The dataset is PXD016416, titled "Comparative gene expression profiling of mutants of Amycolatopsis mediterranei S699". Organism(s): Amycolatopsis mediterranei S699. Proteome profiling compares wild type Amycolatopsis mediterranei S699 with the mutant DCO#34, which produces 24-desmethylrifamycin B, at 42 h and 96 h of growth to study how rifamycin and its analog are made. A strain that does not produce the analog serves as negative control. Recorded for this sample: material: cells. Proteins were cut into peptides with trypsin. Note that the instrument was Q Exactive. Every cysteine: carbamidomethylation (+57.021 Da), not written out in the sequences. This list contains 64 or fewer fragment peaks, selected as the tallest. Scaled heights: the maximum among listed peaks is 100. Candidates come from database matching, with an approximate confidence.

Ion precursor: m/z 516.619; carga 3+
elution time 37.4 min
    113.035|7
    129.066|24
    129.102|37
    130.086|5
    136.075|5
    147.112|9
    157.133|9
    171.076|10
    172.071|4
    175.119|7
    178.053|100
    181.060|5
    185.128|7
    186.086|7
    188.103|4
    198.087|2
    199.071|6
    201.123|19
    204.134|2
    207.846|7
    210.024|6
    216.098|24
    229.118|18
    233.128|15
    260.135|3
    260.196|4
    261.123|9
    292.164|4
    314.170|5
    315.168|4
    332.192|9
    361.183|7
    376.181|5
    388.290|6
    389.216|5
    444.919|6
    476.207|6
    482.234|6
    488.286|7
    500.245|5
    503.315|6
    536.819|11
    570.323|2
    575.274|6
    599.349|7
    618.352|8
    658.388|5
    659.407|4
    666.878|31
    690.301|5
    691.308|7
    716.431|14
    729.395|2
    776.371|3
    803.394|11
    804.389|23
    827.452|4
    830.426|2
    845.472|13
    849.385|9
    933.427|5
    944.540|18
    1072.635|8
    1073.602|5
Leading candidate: TNPYKVEGGVDKIK
Posterior probability: 99%
Modifications: none; Calculated mass: 1546.8355 Da; Source protein: Pyrophosphate--fructose 6-phosphate 1-phosphotransferase (pfp, Q9AGC0); Neutral mass: 1546.835 Da; Residues the ladder does not order: T1-N2, G9-V10
Peak annotations: {"129.102": "y1-H2O", "130.086": "y1-NH3", "136.075": "imm Y", "147.112": "y1", "188.103": "a2", "198.087": "b2-H2O", "199.071": "b2-NH3", "216.098": "b2", "260.196": "y2", "388.290": "y3", "389.216": "int PYK", "444.919": "y12 3+", "476.207": "b4", "488.286": "int PYKV", "503.315": "y4", "536.819": "y10 2+", "618.352": "y11 2+", "659.407": "y6", "666.878": "y12 2+", "716.431": "y7", "827.452": "y8-H2O", "845.472": "y8", "944.540": "y9", "1072.635": "y10"}